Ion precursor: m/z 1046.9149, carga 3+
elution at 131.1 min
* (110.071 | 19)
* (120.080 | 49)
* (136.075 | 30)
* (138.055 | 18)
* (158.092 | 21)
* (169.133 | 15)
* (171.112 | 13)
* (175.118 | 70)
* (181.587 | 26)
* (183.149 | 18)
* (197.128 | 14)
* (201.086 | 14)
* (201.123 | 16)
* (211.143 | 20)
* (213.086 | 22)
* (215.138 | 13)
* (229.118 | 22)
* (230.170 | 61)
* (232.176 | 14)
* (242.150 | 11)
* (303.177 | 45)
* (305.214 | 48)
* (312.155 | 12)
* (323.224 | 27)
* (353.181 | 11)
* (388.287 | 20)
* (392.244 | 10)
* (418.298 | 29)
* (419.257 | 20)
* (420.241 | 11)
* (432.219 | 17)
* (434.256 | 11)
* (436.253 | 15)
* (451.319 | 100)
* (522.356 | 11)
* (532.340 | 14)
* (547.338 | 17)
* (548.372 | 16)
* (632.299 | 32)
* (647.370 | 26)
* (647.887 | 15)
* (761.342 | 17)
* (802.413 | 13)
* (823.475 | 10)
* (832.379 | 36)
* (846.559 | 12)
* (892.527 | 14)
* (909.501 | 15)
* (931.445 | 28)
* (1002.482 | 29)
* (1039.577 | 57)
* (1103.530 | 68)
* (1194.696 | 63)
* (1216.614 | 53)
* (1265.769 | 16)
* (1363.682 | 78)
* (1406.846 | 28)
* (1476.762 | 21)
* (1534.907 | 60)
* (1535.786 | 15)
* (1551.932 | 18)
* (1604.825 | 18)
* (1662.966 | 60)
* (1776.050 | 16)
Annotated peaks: 120.080 immonium F, 158.092 y1-NH3, 171.112 AV internal, 175.118 y1, 197.128 LT-H2O internal, 201.086 AE internal, 201.123 LD-CO internal, 215.138 LT internal, 229.118 LD internal, 242.150 LQ internal, 303.177 y2, 305.214 intact tag, 419.257 b1, 432.219 y3, 532.340 b2, 632.299 y5, 647.370 b3, 761.342 y6, 823.475 b9-NH3²⁺, 832.379 y7, 931.445 y8, 1002.482 y9, 1103.530 y10, 1194.696 b5, 1216.614 y11, 1363.682 y12, 1406.846 b7, 1476.762 y13, 1534.907 b8, 1604.825 y14, 1662.966 b9, 1776.050 b10
Likeliest peptide: [TMTpro]-NLDK[TMTpro]DVLQQLFLTAVAEAEEQR
Confidence: almost certain
Modifications: a TMTpro tag on the N-terminus and a TMTpro tag on K4
Precursor error: +0.3 ppm
Bonds covered: 18 of 21
From protein: Zinc-regulated GTPase metalloprotein activator 1 (Zng1, Q8VEH6)
Residues: 360-381
Measured neutral mass: 3137.723 Da
Order not fixed by the main ion series: K4-D5, V6-L7, A18-E19

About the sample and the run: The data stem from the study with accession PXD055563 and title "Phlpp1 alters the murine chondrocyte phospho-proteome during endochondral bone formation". The sample was taken from Mus musculus. Experimental condition: material: chondrocytes; extract: total protein (unenriched); fraction: 12. Proteins were subjected to digestion with trypsin. Acquired on Orbitrap Fusion Lumos.